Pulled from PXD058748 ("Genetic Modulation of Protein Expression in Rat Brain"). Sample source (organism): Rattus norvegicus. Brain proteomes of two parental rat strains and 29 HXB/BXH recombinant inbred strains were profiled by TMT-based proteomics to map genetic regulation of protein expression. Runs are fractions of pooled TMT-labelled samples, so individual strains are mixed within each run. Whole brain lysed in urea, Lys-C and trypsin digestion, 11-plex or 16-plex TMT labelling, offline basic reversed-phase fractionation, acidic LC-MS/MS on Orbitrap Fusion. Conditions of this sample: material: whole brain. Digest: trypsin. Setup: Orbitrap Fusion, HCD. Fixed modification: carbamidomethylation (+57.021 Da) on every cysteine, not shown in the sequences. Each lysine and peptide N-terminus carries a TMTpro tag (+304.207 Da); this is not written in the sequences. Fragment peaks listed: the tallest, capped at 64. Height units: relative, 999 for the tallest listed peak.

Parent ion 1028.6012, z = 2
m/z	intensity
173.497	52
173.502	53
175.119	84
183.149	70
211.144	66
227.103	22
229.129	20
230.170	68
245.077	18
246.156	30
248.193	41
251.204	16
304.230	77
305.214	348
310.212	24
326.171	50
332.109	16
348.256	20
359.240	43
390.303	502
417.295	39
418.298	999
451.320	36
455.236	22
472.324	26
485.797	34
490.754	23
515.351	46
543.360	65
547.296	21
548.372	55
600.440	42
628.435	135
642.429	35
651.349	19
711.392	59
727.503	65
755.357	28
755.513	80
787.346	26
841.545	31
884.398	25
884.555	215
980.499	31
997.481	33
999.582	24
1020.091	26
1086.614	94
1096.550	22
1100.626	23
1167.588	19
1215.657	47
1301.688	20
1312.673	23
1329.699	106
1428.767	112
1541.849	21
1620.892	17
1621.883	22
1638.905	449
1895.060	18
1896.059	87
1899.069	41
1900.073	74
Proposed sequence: LPIVNESDELVAIIAR
Probability: 99%
Alternatives: none
Modified residues: only the fixed ones
Elemental formula: C86[13C]7H159N21[15N]2O28
Calculated mass: 2055.1900 Da
Precursor error: -1.1 ppm
Explained intensity: 78%
Source protein: Inosine-5'-monophosphate dehydrogenase 2 (Impdh2, E9PU28)
Location: 209-224
Protein's organism: Rattus norvegicus
Order not shown by the fragments: none
Peak assignments:
173.497	52	none
173.502	53	none
175.119	84	y1+
183.149	70	internal-PI-CO
211.144	66	internal-PI
227.103	22	none
229.129	20	y2-NH3+
230.170	68	none
245.077	18	internal-DE
246.156	30	y2+
248.193	41	none
251.204	16	none
304.230	77	none
305.214	348	tag ion
310.212	24	internal-PIV
326.171	50	none
332.109	16	internal-ESD
348.256	20	none
359.240	43	y3+
390.303	502	a1+
417.295	39	none
418.298	999	b1+
451.320	36	none
455.236	22	none
472.324	26	y4+
485.797	34	none
490.754	23	none
515.351	46	b2+
543.360	65	y5+
547.296	21	none
548.372	55	none
600.440	42	a3+
628.435	135	b3+
642.429	35	y6+
651.349	19	none
711.392	59	none
727.503	65	b4+
755.357	28	none
755.513	80	y7+
787.346	26	none
841.545	31	b5+
884.398	25	none
884.555	215	y8+
980.499	31	none
997.481	33	none
999.582	24	y9+
1020.091	26	precursor-NH3++
1086.614	94	y10+
1096.550	22	none
1100.626	23	none
1167.588	19	none
1215.657	47	y11+
1301.688	20	b9+
1312.673	23	y12-NH3+
1329.699	106	y12+
1428.767	112	y13+
1541.849	21	y14+
1620.892	17	y15-H2O+
1621.883	22	y15-NH3+
1638.905	449	y15+
1895.060	18	none
1896.059	87	none
1899.069	41	none
1900.073	74	none